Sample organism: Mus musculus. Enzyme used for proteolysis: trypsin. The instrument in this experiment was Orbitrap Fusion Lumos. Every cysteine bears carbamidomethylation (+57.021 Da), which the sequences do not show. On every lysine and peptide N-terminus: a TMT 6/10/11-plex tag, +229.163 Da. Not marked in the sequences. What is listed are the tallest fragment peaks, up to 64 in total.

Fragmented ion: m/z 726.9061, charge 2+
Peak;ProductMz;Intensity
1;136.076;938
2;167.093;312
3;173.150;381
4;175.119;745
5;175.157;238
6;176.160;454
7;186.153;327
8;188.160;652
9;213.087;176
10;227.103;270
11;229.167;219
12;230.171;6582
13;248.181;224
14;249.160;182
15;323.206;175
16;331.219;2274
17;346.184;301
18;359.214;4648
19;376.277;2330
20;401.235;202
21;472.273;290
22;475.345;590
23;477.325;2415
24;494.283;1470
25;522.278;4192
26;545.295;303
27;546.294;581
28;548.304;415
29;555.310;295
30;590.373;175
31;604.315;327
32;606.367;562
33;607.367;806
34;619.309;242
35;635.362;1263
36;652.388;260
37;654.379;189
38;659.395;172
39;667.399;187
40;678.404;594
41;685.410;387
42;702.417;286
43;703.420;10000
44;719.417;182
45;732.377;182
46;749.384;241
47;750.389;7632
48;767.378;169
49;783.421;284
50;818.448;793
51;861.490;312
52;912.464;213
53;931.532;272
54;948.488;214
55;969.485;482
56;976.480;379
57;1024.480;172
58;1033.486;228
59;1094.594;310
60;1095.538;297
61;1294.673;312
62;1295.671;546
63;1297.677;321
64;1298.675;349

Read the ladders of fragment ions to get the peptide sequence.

The precursor's neutral mass is 1451.798 Da, given m/z 726.9061 and charge 2+.

y series (read from the C-terminus; start 19.018, water plus a proton):
y1 376.277: +357.259 = K(+229.16)
y2 477.325: +101.048 = T
y3 606.367: +129.042 = E
y4 703.420: +97.053 = P
y5 818.448: +115.028 = D
y6 931.532: +113.084 = L/I
y7 1094.594: +163.062 = Y
From the last y ion to the intact peptide (MH+): 358.21 = E with the terminal +229.16

b ladder, read from the N-terminal end, beginning with a proton (1.007):
b1 359.214: +358.207 = E with the terminal +229.16
b2 522.278: +163.064 = Y
b3 635.362: +113.084 = L/I
b4 750.389: +115.027 = D
b6 976.480: +226.091 = a mass that would fit E + P
(MH+ - H2O) less the final b ion: 458.31 = a mass that would fit K(+229.16) + T

The peptide in the match is EYIDPETK, at 1451.791 Da by calculation. The ladders do not distinguish L from I.

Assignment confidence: 99%
Marked peaks:
136.076 → immonium Y
213.087 → DP internal
227.103 → PE internal
230.171 → whole tag
331.219 → a1
359.214 → b1
376.277 → y1
477.325 → y2
494.283 → a2
522.278 → b2
606.367 → y3
607.367 → a3
635.362 → b3
685.410 → y4-H2O
703.420 → y4
732.377 → b4-H2O
750.389 → b4
818.448 → y5
931.532 → y6
948.488 → a6
976.480 → b6
1094.594 → y7